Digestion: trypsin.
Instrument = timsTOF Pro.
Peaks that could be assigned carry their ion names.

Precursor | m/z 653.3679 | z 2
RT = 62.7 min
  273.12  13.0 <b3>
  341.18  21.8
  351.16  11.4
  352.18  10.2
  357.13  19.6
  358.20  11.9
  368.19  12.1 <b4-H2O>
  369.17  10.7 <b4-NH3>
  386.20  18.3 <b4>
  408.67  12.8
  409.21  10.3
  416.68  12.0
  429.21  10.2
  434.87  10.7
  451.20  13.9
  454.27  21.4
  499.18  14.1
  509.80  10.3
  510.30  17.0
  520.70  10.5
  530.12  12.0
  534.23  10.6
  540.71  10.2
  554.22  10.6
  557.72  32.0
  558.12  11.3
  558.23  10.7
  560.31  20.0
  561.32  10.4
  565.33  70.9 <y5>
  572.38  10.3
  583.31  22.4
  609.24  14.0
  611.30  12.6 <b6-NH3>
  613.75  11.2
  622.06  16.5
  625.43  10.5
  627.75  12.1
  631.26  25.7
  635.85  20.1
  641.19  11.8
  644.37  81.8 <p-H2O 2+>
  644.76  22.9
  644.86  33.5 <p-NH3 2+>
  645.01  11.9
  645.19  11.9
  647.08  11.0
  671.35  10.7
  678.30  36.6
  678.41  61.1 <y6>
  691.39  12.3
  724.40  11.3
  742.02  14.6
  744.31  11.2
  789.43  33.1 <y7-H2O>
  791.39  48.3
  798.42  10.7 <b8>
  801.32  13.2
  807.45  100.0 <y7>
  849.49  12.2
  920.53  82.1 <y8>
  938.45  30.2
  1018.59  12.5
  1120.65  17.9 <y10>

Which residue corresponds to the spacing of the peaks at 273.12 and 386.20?
The observed gap, 113.08, agrees with the residue mass of leucine or isoleucine (L/I), 113.08.

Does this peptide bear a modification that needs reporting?
None.

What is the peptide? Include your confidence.
QGSLIELGFLTK
Reliability: confident
Alternative assignments: -

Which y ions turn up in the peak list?
y5, y6, y7, y8 and y10.